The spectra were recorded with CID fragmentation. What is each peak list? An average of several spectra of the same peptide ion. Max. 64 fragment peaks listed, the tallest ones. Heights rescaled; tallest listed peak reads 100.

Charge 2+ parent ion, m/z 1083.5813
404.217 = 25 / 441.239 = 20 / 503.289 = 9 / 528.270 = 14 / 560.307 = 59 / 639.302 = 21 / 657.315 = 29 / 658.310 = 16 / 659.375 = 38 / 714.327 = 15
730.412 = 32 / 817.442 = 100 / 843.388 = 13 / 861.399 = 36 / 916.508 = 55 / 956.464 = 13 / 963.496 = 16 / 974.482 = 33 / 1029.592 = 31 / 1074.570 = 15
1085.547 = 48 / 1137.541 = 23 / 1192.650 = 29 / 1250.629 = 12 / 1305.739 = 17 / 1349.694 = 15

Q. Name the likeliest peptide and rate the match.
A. GIAQASEGFLYLVSAVGVTGAR
Reliability: very high, 99%

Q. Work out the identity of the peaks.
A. y4+ at 404.217 | b5+ at 441.239 | y5+ at 503.289 | b6+ at 528.270 | y6+ at 560.307 | b7-H2O+ at 639.302 | b7+ at 657.315 | b7+ isotope at 658.310 | y7+ at 659.375 | b8+ at 714.327 | y8+ at 730.412 | y9+ at 817.442 | b9-H2O+ at 843.388 | b9+ at 861.399 | y10+ at 916.508 | b10-H2O+ at 956.464 | b10+ at 974.482 | y11+ at 1029.592 | parent-H2O++ at 1074.570 | b11+ at 1137.541 | y12+ at 1192.650 | b12+ at 1250.629 | y13+ at 1305.739 | b13+ at 1349.694

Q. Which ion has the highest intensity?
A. You are looking at y9+ at m/z 817.442, which corresponds to the last 9 residues (SAVGVTGAR), charge 1+.

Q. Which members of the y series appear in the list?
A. y4, y5, y6, y7, y8, y9, y10, y11, y12 and y13.

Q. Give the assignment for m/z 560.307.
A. The ion observed at m/z 560.307 is y6+. It represents the last 6 residues (GVTGAR), charge 1+.

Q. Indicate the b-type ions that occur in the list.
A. b5, b6, b7, b8, b9, b10, b11, b12 and b13.